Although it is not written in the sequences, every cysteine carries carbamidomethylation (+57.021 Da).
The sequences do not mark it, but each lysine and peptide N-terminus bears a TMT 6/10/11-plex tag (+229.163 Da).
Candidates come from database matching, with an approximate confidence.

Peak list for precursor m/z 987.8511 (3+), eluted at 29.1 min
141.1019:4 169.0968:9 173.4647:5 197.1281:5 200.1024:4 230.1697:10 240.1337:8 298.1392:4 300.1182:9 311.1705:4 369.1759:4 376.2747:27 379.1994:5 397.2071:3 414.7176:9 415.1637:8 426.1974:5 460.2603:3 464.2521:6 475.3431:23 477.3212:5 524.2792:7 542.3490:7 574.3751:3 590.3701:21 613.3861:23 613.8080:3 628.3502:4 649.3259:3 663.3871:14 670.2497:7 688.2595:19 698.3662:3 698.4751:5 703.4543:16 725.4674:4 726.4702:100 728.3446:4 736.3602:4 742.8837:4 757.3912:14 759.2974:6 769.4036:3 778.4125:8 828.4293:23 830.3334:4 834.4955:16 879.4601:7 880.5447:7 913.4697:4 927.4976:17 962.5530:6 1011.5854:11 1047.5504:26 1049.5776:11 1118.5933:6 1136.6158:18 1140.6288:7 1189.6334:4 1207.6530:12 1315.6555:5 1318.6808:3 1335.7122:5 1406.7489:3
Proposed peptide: IAQALPGMEGTDAAAQASSQMIDVK 0.99
Elemental formula: C120[13C]8H215N31[15N]2O42S2; Mass error: -1.3 ppm; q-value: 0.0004; Source protein: Putative GTP-binding protein (CTHT_0039390, G0S496); Position in protein: 176-200; Observed mass: 2960.531 Da; Stretches of unproven order: I1-Q3, P6-G7, G10-A14
Assigned peaks: int. AQ 200.1024; whole tag 230.1697; y1 376.2747; int. PGME 415.1637; y2 475.3431; b3 542.3490; y3 590.3701; b4 613.3861; a5 698.4751; y4 703.4543; b5 726.4702; y5 834.4955; b7 880.5447; y6 962.5530; b8 1011.5854; y7 1049.5776; y8 1136.6158; b9 1140.6288; y9-H2O 1189.6334; y9 1207.6530; y10-NH3 1318.6808; y10 1335.7122; y11 1406.7489

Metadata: The sample originates from Thermochaetoides thermophila. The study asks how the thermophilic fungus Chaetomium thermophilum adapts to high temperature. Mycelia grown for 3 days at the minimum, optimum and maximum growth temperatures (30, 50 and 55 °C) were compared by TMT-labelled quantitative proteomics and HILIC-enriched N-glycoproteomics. Experimental condition: strain: CGMCC 3.17990; material: mycelium; medium: CCM medium; time: 3 days growth; temperature: 30, 50 and 55 °C mixed in one TMT set; fraction: 2. The peptides come from proteins digested with trypsin. Note that the data were acquired on Q Exactive Plus with HCD fragmentation.